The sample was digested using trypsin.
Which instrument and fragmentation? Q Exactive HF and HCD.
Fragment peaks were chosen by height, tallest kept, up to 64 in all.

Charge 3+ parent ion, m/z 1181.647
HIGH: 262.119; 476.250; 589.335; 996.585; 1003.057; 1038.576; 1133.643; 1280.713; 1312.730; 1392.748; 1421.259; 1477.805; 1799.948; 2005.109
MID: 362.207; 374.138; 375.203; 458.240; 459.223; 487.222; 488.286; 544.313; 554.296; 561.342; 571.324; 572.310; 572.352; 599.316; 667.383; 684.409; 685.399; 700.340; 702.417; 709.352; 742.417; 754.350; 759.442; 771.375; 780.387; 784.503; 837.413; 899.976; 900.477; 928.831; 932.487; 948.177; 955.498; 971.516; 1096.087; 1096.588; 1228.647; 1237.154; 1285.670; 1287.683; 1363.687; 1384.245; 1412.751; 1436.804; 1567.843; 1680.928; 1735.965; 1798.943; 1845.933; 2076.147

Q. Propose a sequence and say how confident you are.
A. TIFNILGPLTNPADAPNILMGVFHPDLVGIQVR
Posterior probability: 99%

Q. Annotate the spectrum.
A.
internal-FN: 262.119
b3: 362.207
internal-IFN: 375.203
b4-H2O: 458.240
b4-NH3: 459.223
b4: 476.250
internal-IFNI: 488.286
a5: 561.342
b5-H2O: 571.324
b5-NH3: 572.310
y5: 572.352
b5: 589.335
b6-H2O: 684.409
b6-NH3: 685.399
b6: 702.417
b7-NH3: 742.417
b7: 759.442
y7: 784.503
y9: 996.585
y18²⁺: 1003.057
y19²⁺: 1038.576
y20²⁺: 1096.087
y20²⁺+i: 1096.588
y10: 1133.643
y23-NH3²⁺: 1228.647
y23²⁺: 1237.154
y11: 1280.713
y24²⁺: 1287.683
y26-NH3²⁺: 1384.245
y26²⁺: 1392.748
y27-NH3²⁺: 1412.751
y27²⁺: 1421.259
y13: 1436.804
y28²⁺: 1477.805
y14: 1567.843
y15: 1680.928
y18: 2005.109
y19: 2076.147

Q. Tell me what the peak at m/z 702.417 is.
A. m/z 702.417 is identified as b6, representing the first 6 residues (TIFNIL), charge 1+.

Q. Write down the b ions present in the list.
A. b3, b4, b5, b6 and b7.

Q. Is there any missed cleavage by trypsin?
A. Zero.

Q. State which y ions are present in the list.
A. y5, y7, y9, y10, y11, y13, y14, y15, y18, y19, y20, y23, y24, y26, y27 and y28.